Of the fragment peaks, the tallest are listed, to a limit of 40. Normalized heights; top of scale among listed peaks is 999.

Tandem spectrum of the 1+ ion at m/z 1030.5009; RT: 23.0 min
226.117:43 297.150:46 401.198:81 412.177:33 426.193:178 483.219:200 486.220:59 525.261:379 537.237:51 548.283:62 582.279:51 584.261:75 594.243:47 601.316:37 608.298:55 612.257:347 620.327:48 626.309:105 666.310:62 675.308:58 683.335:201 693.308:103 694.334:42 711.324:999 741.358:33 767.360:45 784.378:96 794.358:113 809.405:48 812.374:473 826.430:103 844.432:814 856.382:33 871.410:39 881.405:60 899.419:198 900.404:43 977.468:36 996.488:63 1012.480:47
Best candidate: GEPQAEVTSL
Estimated confidence: almost certain, 99%
PTMs: none
Elemental formula: C43H71N11O18
Calculated mass: 1029.4979 Da
Backbone bonds with an ion: 7 of 9
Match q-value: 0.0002
Protein: Butyrophilin subfamily 3 member A3 (BTN3A3, O00478)
Species: Homo sapiens
Neutral mass: 1029.494 Da
Order not shown by the fragments: G1-E2, P3-Q4
Fragment annotation: 548.28 [y5], 844.43 [y8], 412.18 [b4], 483.22 [b5], 612.26 [b6], 711.32 [b7], 812.37 [b8], 899.42 [b9], 601.32 [y6-18], 826.43 [y8-18], 594.24 [b6-18], 693.31 [b7-18], 794.36 [b8-18], 881.41 [b9-18], 584.26 [a6], 683.34 [a7], 784.38 [a8], 871.41 [a9], 1012.48 [precursor-18], 226.12 [PQ internal], 297.15 [PQA internal], 401.20 [AEVT internal], 426.19 [EPQA internal], 525.26 [PQAEV internal], 626.31 [PQAEVT internal]

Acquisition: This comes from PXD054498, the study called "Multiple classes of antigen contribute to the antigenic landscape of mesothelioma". The sample was obtained from Homo sapiens. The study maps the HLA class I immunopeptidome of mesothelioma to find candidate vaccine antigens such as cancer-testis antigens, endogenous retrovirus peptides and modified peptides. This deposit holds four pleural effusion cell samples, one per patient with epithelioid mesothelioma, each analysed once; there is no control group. Sample details: material: pleural effusion cells; clinical group: epithelioid malignant pleural mesothelioma; extract: HLA class I peptides (W6/32 immunoprecipitation). Peptides analyzed as is, no protease digest. Data were collected on Bruker Daltonics timsTOF series.